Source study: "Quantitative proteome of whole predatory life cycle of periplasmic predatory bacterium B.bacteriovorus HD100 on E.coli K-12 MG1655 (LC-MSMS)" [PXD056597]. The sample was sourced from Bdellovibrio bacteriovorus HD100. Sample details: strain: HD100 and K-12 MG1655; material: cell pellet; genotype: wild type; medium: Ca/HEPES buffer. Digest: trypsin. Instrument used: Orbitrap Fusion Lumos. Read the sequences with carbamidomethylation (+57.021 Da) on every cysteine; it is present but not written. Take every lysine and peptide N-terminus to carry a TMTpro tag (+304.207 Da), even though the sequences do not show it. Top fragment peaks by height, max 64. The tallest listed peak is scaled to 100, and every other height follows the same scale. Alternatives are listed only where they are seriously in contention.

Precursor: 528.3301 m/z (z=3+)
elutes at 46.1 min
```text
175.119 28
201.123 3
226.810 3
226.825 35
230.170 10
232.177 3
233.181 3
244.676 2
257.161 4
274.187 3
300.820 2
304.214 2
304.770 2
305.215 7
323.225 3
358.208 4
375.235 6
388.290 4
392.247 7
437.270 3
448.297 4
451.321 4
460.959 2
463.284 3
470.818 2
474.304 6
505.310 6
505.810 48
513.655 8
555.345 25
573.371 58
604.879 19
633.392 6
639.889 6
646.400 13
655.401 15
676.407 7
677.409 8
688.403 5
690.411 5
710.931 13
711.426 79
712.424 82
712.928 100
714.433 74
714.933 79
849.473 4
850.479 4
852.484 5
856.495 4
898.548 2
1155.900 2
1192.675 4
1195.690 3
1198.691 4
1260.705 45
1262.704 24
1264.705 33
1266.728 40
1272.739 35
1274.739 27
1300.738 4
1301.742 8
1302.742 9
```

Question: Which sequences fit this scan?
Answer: SAKDVVTVR
Confidence: 99%
Other contenders: none found

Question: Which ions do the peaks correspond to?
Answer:
175.119	y1
257.161	y2-17
274.187	y2
305.215	cleaved tag
358.208	y3-17
375.235	y3
392.247	b1
448.297	b3(2+)
463.284	b2
474.304	y4
505.810	b4(2+)
555.345	b5(2+)
573.371	y5
604.879	b6(2+)
646.400	b7-18(2+)
655.401	b7(2+)
688.403	y6

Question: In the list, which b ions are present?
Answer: b1, b2, b3, b4, b5, b6 and b7.

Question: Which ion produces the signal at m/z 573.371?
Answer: m/z 573.371 is labelled y5, which refers to the last 5 residues (VVTVR), charge 1+.

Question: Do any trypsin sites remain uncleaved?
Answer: The peptide has 1, after K3.

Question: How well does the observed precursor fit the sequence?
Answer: Using the theoretical m/z of 528.3306, one obtains an error of -0.9 ppm.